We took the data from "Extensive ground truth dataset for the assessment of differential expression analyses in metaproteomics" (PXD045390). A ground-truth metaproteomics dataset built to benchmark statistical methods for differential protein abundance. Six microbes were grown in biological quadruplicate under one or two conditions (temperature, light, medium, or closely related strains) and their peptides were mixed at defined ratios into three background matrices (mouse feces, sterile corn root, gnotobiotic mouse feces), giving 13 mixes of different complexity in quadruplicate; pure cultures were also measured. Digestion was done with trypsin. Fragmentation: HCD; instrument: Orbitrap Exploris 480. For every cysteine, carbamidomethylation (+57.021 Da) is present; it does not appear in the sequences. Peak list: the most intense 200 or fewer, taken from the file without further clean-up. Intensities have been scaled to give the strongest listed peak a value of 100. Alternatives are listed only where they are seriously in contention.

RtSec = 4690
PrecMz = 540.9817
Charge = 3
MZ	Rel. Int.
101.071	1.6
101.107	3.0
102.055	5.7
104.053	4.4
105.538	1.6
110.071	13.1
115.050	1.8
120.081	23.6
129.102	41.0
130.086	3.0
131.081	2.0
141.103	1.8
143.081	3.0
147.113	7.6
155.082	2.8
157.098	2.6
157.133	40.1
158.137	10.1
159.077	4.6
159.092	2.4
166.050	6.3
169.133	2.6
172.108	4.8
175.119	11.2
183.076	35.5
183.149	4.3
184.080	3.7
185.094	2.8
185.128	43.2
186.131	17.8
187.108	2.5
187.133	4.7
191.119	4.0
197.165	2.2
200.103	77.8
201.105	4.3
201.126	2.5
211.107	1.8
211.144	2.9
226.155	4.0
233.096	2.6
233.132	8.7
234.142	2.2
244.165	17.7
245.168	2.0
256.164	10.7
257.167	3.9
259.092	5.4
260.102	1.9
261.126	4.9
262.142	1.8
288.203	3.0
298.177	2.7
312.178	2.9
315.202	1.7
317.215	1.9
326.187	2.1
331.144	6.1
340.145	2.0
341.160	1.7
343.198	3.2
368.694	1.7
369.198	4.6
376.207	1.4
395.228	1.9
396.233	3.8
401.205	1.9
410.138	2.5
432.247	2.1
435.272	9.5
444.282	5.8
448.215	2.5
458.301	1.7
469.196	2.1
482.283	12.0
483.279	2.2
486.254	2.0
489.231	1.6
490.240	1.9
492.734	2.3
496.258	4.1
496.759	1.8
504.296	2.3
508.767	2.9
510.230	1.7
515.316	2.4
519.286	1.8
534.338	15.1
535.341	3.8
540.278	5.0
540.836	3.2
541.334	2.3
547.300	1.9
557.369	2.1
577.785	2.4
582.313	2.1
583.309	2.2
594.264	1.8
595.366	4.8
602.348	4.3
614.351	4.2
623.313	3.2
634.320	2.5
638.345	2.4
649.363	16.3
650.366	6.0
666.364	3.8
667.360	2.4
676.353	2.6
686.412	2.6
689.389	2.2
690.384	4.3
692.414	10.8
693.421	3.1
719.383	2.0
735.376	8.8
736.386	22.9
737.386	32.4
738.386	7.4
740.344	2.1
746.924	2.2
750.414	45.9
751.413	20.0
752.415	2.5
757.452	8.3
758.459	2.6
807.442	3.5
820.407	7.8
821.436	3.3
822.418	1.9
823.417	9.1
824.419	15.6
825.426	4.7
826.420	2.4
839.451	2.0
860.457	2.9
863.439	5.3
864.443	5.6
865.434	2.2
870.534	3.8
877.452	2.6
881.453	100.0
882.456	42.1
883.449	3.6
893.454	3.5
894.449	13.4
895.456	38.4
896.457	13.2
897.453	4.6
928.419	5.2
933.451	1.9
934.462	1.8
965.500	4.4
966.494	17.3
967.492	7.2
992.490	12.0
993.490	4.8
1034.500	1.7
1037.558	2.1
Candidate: KIGDSIHIAEVTLPK
Conf.: high
Theoretical neutral mass: 1619.9247 Da; Precursor error: -0.9 ppm; Backbone bonds with an ion: 10 of 14; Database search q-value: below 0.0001; Residues whose order the peaks leave open: G3-I6, T12-L13
Fragment annotation: 147.113: y1 +K; 244.165: y2 +P; 458.301: y4 +TL; 557.369: y5 +V; 686.412: y6 +E; 757.452: y7 +A; 870.534: y8 +I; 504.296: y9^2 +H; 690.384: y13^2; 746.924: y14^2 +I; 614.351: b6; 376.207: b7^2 +H; 689.389: b13^2; 129.102: y1-H2O; 130.086: y1-NH3; 226.155: y2-H2O; 141.103: b3-H2O^2; 101.107: a1; 102.055: immonium E; 110.071: immonium H; 245.168: y2+i; 758.459: y7+i